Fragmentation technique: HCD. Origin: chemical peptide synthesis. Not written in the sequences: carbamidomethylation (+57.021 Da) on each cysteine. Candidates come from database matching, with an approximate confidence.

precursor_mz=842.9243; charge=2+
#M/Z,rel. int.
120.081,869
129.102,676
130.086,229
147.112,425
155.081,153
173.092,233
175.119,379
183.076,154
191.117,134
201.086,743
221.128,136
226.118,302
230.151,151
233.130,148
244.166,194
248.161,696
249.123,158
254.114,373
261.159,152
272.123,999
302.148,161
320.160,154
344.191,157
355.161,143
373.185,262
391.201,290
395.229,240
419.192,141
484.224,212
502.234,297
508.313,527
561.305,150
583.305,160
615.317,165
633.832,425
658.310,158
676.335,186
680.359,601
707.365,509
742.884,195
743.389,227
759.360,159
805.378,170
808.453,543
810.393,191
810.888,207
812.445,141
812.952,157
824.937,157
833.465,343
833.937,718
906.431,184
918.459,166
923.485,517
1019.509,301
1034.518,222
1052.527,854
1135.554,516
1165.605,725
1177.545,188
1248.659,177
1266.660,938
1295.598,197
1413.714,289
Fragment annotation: 120.08 imm F, 129.10 y1-18, 130.09 y1-17, 147.11 y1, 173.09 a2, 183.08 b2-18, 201.09 b2, 221.13 FT-28 internal, 230.15 y2-18, 248.16 y2, 249.12 FT internal, 254.11 b3-18, 261.16 LF internal, 272.12 b3, 302.15 AFT-18 internal, 320.16 AFT internal, 395.23 y3, 419.19 b4, 502.23 b5-18, 508.31 y4, 583.31 y10(2+), 615.32 b6-18, 633.83 y11(2+), 680.36 y6, 707.37 y12(2+), 742.88 y13(2+), 743.39 y13(2+) M+1, 808.45 y7, 923.49 y8, 1034.52 y9-18, 1052.53 y9, 1165.61 y10, 1177.55 b11, 1248.66 y11-18, 1266.66 y11, 1413.71 y12
Candidate sequences:
- EAAFTLEDKGDLFTK, near certain
Modified residues: none; Formula: C76H117N17O26; Calculated mass: 1683.8356 Da; Intensity explained: 69%